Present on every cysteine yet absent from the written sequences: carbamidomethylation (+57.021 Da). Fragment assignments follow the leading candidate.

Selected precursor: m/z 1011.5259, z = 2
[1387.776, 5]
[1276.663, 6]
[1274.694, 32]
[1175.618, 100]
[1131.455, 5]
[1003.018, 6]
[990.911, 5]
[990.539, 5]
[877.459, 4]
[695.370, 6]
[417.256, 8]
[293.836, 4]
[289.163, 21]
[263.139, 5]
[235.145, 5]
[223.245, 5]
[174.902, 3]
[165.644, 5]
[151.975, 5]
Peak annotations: a(2) = 235.145; b(2) = 263.139; y(3) = 289.163; y(4) = 417.256; y(8) = 877.459; y(9) = 990.539; prec-17^2 = 1003.018; y(11) = 1175.618; y(12) = 1274.694; y(13) = 1387.776
Match: VYSNGNLVGQLEMSLKGGR, probability 90%
Modifications: none
Elemental formula: C86H144N26O28S
Intensity explained: 81%
Backbone bonds with an ion: 8 of 18
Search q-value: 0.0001
Species: Nitrososphaera viennensis
Measured neutral mass: 2021.037 Da
Stretches of unproven order: V1-Y2, S3-N6, G9-Q10, E12-L15, G17-R19

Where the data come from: The material is from Nitrososphaera viennensis EN76. Cleaved with trypsin. What were the spectra measured on? Q Exactive Plus. Where isotope peaks gave a fragment's charge, it was converted to its singly charged m/z.